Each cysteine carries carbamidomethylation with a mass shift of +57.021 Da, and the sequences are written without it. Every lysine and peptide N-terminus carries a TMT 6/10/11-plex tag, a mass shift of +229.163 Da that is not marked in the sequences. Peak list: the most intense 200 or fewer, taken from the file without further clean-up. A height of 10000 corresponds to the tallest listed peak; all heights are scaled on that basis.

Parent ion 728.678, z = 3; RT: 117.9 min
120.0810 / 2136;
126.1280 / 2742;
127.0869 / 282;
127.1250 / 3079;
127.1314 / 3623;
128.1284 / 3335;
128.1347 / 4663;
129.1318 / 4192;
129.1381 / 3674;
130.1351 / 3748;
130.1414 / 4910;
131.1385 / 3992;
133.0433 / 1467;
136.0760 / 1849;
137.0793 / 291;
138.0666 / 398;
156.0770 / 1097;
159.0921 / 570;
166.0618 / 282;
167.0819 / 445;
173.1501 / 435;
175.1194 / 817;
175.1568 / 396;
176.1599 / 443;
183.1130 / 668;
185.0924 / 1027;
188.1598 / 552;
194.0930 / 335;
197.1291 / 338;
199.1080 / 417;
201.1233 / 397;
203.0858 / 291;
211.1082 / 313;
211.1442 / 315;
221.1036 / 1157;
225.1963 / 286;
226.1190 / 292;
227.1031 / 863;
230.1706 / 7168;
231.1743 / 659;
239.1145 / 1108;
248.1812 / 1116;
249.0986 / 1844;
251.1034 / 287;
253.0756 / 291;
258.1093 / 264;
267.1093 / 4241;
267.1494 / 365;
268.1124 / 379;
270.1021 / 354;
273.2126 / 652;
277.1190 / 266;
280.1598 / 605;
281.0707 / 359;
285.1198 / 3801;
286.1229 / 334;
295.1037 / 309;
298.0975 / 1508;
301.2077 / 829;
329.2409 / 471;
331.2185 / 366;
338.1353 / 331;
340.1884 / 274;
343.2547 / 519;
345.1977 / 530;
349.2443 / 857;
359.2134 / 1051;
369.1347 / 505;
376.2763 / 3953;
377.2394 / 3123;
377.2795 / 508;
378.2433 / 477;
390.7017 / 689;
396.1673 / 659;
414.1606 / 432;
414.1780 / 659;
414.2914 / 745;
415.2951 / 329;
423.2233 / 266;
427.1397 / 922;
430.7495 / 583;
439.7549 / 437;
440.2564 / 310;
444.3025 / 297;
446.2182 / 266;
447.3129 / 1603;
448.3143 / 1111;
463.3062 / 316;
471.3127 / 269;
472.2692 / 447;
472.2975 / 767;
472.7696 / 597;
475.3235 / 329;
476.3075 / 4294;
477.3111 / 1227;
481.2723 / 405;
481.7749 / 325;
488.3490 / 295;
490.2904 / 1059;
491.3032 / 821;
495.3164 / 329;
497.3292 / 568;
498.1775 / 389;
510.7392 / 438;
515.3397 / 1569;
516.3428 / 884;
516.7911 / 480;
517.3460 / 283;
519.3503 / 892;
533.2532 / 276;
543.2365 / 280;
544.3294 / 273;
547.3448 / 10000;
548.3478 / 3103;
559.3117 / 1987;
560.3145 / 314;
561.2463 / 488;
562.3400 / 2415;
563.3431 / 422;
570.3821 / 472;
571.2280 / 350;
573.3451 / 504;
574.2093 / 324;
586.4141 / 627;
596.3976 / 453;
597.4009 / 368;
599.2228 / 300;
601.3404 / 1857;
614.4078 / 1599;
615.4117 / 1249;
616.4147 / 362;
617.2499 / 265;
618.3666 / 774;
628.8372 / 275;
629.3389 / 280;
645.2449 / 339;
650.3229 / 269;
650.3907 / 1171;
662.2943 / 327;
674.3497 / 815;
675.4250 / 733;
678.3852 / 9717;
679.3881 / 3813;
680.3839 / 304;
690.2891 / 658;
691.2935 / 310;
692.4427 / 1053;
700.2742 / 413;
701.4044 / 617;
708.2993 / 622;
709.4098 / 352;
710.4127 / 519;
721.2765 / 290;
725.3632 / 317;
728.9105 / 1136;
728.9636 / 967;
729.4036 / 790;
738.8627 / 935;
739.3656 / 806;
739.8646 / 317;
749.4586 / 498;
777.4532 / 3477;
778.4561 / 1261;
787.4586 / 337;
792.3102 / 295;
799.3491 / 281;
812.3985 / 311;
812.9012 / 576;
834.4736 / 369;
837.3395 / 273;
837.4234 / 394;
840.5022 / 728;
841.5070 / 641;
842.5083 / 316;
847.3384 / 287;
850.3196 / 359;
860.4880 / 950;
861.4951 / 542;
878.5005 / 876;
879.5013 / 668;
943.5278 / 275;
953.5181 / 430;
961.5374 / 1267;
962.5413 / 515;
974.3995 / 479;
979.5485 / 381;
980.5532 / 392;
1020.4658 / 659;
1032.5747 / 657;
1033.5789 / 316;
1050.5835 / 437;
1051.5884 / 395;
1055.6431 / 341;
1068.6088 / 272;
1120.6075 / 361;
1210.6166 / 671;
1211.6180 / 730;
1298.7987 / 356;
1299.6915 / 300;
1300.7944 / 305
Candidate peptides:
1. FVAMVTTACHEFFEHE (0.99)
Mods: only the fixed ones | Elemental formula: C96[13C]4H143N22[15N]O28S2 | Calculated mass: 2183.0019 Da | Explained intensity: 61% | Bonds covered: 14 of 15 | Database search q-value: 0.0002 | Species: Mus musculus | Measured neutral mass: 2183.012 Da | Specificity: one end was not made by the enzyme | Order not fixed by the main ion series: H15-E16
Identified fragments:
547.3448 → b3
678.3852 → b4
230.1706 → intact tag
130.1414 → reporter ion
128.1347 → reporter ion
476.3075 → b2
267.1093 → y2-H2O
129.1318 → reporter ion
131.1385 → reporter ion
679.3881 → b4 13C
285.1198 → y2
130.1351 → reporter ion
129.1381 → reporter ion
127.1314 → reporter ion
777.4532 → b5
128.1284 → reporter ion
377.2394 → b1
548.3478 → b3 13C
127.1250 → reporter ion
126.1280 → reporter ion
120.0810 → Imm-F
298.0975 → CH internal
133.0433 → Imm-C(cam)
961.5374 → b7-H2O
778.4561 → b5 13C
477.3111 → b2 13C
650.3907 → a4
860.4880 → b6-H2O
738.8627 → b11++
427.1397 → CHE internal
519.3503 → a3
878.5005 → b6
349.2443 → a1
739.3656 → b11++ 13C
1211.6180 → b9 13C
1210.6166 → b9
183.1130 → VT-H2O internal
879.5013 → b6 13C
396.1673 → HEF-H2O internal
414.1780 → HEF internal
231.1743 → intact tag 13C
690.2891 → y5-H2O
1032.5747 → b8-H2O
708.2993 → y5
812.9012 → b12++ 13C
861.4951 → b6-H2O 13C
962.5413 → b7-H2O 13C
369.1347 → ACH internal
749.4586 → a5
561.2463 → HEFF internal
974.3995 → y7
378.2433 → b1 13C
1050.5835 → b8
414.1606 → y3
201.1233 → VT internal
1051.5884 → b8 13C
980.5532 → b7 13C
498.1775 → ACHE internal
979.5485 → b7
268.1124 → y2-H2O 13C
270.1021 → CH-CO internal
286.1229 → y2 13C
574.2093 → CHEF internal
739.8646 → b11++ 13C2
1033.5789 → b8-H2O 13C
812.3985 → b12++
691.2935 → y5-H2O 13C
203.0858 → AM internal
837.3395 → y6
277.1190 → EF internal

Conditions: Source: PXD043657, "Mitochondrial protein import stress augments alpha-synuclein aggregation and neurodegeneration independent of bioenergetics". The sample was sourced from Mus musculus. Mouse model of Parkinson disease expressing A53T alpha-synuclein was compared with the same model carrying a mild mitochondrial protein import clogger (Ant1 mutant). Detergent-insoluble fractions of spinal cord were analysed by TMT proteomics to find co-aggregating mitochondrial proteins. The sample: material: spinal cord, Triton X-100 insoluble fraction; extract: 0.5% Triton X-100 insoluble fraction. Digestion protease: trypsin. Spectra were acquired on Orbitrap Fusion Lumos.